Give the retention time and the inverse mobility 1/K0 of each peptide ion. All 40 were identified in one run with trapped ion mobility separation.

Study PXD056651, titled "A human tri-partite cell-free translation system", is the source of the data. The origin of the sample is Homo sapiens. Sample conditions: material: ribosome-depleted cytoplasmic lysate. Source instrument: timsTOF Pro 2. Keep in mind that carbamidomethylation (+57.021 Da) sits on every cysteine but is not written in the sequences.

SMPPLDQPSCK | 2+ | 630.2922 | 37.5 min | 0.907
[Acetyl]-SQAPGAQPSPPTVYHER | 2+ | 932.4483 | 43.3 min | 1.072
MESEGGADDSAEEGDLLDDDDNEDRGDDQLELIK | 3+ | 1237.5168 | 76.2 min | 1.099
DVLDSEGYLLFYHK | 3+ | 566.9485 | 89.4 min | 0.852
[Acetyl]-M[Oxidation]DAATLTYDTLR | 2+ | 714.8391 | 76.6 min | 1.037
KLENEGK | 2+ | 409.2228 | 3.0 min | 0.748
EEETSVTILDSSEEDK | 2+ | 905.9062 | 53.2 min | 1.088
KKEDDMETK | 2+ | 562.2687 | 2.9 min | 0.832
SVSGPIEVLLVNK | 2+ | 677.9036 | 86.7 min | 0.962
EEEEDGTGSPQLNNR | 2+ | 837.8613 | 20.2 min | 1.007
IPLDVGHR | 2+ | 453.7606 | 30.8 min | 0.778
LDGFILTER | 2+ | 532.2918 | 70.6 min | 0.862
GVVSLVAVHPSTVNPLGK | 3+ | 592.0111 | 74.4 min | 0.899
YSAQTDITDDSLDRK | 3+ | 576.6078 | 36.3 min | 0.845
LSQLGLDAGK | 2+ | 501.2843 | 41.6 min | 0.845
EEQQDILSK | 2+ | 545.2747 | 26.0 min | 0.865
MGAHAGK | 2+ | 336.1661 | 1.5 min | 0.694
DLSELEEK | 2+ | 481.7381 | 38.5 min | 0.823
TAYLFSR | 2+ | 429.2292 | 46.3 min | 0.772
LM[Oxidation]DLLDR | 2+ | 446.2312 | 46.9 min | 0.776
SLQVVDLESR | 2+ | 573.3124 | 57.5 min | 0.878
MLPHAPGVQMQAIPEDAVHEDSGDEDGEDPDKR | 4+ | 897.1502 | 61.4 min | 1.061
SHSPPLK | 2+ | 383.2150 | 9.1 min | 0.759
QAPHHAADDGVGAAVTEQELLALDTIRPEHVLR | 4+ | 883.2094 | 83.1 min | 1.066
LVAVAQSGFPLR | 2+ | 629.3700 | 71.7 min | 0.926
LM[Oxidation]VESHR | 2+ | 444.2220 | 10.1 min | 0.760
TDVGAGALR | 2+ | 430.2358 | 25.5 min | 0.757
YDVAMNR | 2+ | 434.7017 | 25.2 min | 0.770
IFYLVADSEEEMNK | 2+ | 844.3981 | 76.5 min | 1.066
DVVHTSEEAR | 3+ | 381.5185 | 13.6 min | 0.707
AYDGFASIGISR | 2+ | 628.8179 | 67.7 min | 0.929
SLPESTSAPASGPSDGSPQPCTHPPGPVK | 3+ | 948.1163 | 44.8 min | 0.988
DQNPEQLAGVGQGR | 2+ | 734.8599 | 40.7 min | 0.971
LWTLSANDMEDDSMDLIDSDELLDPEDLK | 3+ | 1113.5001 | 104.9 min | 1.178
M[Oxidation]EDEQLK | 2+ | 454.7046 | 10.8 min | 0.802
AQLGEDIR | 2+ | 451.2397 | 27.2 min | 0.783
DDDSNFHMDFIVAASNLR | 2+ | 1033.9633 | 93.3 min | 1.179
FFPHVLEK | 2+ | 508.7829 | 51.5 min | 0.871
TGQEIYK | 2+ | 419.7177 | 15.4 min | 0.733
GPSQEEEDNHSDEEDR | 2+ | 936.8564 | 9.1 min | 1.122